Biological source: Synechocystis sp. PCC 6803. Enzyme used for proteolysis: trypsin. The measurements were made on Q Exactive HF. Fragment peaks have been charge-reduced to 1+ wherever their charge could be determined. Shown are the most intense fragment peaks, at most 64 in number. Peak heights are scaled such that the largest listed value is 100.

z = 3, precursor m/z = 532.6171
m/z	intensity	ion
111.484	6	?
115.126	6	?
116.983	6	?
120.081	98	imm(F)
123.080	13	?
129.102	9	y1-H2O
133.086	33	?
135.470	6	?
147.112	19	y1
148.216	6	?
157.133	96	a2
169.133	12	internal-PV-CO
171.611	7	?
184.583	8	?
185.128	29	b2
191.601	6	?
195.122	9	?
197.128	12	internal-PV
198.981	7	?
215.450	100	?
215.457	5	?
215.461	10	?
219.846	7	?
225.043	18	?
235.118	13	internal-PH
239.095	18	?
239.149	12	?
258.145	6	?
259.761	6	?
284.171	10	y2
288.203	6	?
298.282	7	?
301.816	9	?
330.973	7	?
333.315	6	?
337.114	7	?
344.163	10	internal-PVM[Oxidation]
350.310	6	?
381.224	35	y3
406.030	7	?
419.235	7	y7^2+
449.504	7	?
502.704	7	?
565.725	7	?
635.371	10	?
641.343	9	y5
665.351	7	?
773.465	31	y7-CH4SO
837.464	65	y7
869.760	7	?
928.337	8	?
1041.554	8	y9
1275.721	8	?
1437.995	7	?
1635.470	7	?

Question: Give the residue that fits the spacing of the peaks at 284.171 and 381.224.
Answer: Taking the difference yields 97.053, in agreement with proline (P), residue mass 97.053.

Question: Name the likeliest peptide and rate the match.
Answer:
  ALGNQAGFPVM[Oxidation]LPHK (confident, 99%)

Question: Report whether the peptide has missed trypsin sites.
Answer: None present.

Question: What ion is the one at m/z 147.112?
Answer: It is y1 at m/z 147.112: the last residue (K), charge 1+.

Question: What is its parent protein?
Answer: Probable peptidyl-prolyl cis-trans isomerase sll0227 (sll0227, P72704), residues 162 to 176.

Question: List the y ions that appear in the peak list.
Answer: y1, y2, y3, y5, y7 and y9.